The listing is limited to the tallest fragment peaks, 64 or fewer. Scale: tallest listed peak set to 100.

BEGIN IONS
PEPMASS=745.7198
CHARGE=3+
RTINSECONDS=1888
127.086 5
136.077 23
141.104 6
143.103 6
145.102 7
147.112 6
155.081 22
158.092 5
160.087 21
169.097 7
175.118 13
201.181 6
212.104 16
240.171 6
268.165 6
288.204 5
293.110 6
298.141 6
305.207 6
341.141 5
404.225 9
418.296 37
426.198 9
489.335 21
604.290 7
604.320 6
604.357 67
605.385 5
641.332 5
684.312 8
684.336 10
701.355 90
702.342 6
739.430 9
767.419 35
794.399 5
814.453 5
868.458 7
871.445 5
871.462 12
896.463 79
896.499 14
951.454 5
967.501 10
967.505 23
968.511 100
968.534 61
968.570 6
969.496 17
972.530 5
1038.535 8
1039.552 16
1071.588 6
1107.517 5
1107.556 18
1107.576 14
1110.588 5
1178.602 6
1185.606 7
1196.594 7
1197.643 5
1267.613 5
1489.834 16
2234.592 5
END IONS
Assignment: (+304.21)-IADYEAASAAPGIPAEQTR
ID confidence: 0.99
Alternative assignments: none found
Theoretical neutral mass: 2234.1486 Da
Intensity explained: 68%
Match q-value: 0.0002
Taxon: Mus musculus
Order not fixed by the main ion series: P14-E16, Q17-T18
Peak identities: 127.086 int PG-CO | 136.077 Imm-Y | 155.081 int PG | 158.092 y1-NH3 | 169.097 int AP | 175.118 y1 | 268.165 int PGI | 293.110 int YE | 298.141 int PAE | 404.225 y3 | 418.296 b1 | 426.198 int PAEQ | 489.335 b2 | 604.357 b3 | 684.336 y6-NH3 | 701.355 y6 | 739.430 a4 | 767.419 b4 | 814.453 y7 | 871.462 y8 | 896.463 b5 | 967.505 b6 | 968.511 y9 | 1038.535 b7 | 1039.552 y10 | 1107.556 b8-H2O | 1110.588 y11 | 1178.602 b9-H2O | 1196.594 b9 | 1197.643 y12

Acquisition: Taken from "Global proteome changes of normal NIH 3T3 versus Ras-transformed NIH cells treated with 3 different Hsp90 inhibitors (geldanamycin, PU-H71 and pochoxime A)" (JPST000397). The sample was obtained from Mus musculus. Sample details: material: cultured fibroblast cells; time: 24 h treatment; medium: DMEM with 10% fetal bovine serum; mixed in run: normal NIH-3T3 and Ras-transformed NIH-3T3 cells treated with vehicle (DMSO), geldanamycin, PU-H71 or pochoxime A. The peptides result from digestion with trypsin. Recorded on TripleTOF 5600.